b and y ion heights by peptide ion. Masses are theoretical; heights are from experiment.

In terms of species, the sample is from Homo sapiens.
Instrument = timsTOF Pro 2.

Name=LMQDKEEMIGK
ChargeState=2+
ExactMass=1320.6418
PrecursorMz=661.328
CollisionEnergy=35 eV
m/z          height       assignment
======================================
317.218      354          y3
373.190      118          b3
448.259      999          y4
488.217      279          b4
577.301      548          y5
706.344      129          y6
834.439      505          y7
874.398      354          b7
949.466      279          y8
1005.438     161          b8
1077.525     311          y9
1118.522     440          b9
END

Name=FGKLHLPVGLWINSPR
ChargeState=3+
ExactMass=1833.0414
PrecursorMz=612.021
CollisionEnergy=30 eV
m/z          height       assignment
======================================
348.713      999          b6^2
473.247      193          y4
569.822      806          y10^2
586.331      648          y5
624.866      456          b11^2
696.419      175          b6
772.410      543          y6
949.562      719          b9
1041.584     789          y9
END

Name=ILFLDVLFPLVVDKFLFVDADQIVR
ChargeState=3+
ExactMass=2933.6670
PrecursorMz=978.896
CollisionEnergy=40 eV
m/z          height       assignment
======================================
374.244      642          b3
701.394      999          y6
1061.091     595          y18^2
1224.681     333          y21^2
1354.757     262          y23^2
END

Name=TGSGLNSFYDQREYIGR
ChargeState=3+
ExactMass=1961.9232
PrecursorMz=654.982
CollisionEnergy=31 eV
m/z          height       assignment
======================================
345.224      151          y3
416.214      283          b5
461.249      329          y7^2
508.288      256          y4
518.762      329          y8^2
600.294      355          y9^2
637.330      283          y5
673.828      368          y10^2
717.344      145          y11^2
774.365      999          y12^2
830.908      72           y13^2
859.418      493          y14^2
902.934      335          y15^2
931.445      453          y16^2
1042.448     250          b10
END

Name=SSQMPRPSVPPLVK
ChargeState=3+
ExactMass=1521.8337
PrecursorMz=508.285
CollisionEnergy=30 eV
m/z          height       assignment
======================================
246.181      212          y2
359.265      121          y3
434.170      999          b4
456.318      565          y4
534.269      545          b10^2
545.343      373          y10^2
553.371      121          y5
610.863      141          y11^2
639.337      101          b12^2
674.892      737          y12^2
836.524      222          y8
END

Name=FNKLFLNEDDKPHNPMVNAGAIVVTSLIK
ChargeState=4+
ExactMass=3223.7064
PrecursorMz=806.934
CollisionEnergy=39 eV
m/z          height       assignment
======================================
260.197      197          y2
262.119      426          b2
373.281      172          y3
390.214      434          b3
436.794      827          y8^2
439.250      213          b7^2
460.313      213          y4
472.313      82           y9^2
503.298      712          b4
503.771      82           b8^2
561.361      999          y5
593.364      229          y12^2
642.898      319          y13^2
650.366      172          b5
660.429      712          y6
708.418      205          y14^2
759.497      934          y7
763.450      205          b6
856.923      205          b14^2
872.582      360          y8
877.493      82           b7
943.619      205          y9
970.970      246          b16^2
1000.640     393          y10
1006.536     106          b8
1020.504     319          b17^2
1071.677     82           y11
1110.096     197          y21^2
1121.563     82           b9
1141.555     303          b20^2
1177.073     573          b21^2
1185.720     336          y12
1233.615     213          b22^2
1236.589     82           b10
1284.789     82           y13
END

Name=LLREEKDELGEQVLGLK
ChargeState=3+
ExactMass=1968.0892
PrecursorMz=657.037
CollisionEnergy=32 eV
m/z          height       assignment
======================================
317.218      999          y3
385.232      255          b6^2
430.302      555          y4
442.745      422          b7^2
507.267      400          b8^2
512.319      344          b4
529.371      422          y5
563.809      322          b9^2
592.320      422          b10^2
641.362      455          b5
657.429      466          y6
664.875      555          y12^2
720.870      111          b12^2
769.457      433          b6
770.404      366          b13^2
786.472      122          y7
843.493      544          y8
855.457      966          b15^2
884.484      133          b7
956.578      222          y9
1013.526     122          b8
1085.620     355          y10
END

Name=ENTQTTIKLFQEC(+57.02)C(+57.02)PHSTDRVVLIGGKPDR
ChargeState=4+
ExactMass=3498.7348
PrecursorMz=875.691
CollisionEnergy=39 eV
m/z          height       assignment
======================================
345.140      532          b3
371.714      779          y7^2
387.199      285          y3
473.199      272          b4
515.294      467          y4
574.247      973          b5
629.337      143          y6
675.294      156          b6
713.412      779          y13^2
742.421      260          y7
756.928      337          y14^2
855.505      467          y8
873.984      415          y16^2
877.398      272          b14^2
916.473      156          b8
953.999      260          y17^2
1037.970     999          b17^2
1053.641     143          y10
1098.536     169          y19^2
1379.668     143          b23^2
END